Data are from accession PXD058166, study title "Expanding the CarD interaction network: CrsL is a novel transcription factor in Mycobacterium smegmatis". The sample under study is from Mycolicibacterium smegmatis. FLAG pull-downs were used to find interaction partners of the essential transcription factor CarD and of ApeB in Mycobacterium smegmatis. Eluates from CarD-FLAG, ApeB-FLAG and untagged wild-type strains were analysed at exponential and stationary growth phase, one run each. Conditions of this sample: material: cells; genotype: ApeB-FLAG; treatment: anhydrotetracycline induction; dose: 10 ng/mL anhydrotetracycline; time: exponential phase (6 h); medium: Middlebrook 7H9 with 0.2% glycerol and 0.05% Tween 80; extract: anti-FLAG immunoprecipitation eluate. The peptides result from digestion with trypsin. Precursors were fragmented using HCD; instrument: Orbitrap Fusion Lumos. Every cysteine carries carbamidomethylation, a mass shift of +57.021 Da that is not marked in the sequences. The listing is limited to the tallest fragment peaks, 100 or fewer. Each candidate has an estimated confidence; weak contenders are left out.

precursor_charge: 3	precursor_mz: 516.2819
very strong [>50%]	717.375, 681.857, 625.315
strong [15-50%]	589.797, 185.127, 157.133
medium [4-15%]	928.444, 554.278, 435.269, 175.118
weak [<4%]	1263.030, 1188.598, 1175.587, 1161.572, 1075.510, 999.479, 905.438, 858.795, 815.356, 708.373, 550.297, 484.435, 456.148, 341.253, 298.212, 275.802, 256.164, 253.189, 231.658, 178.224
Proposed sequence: IALAAGQSREDFLR
Probability: 0.99
Close rivals: n/a
Modified residues: none
Elemental formula: C67H111N21O21
Calculated mass: 1545.8263 Da
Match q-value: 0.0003
Taxon: Mycolicibacterium smegmatis
Measured neutral mass: 1545.824 Da
Fragment assignments:
157.133	a2
175.118	y1
185.127	b2
256.164	int. ALA
298.212	b3
435.269	y3
550.297	y4
554.278	y9^2
589.797	y10^2
625.315	y11^2
681.857	y12^2
708.373	y13-H2O^2
717.375	y13^2
905.438	y7-NH3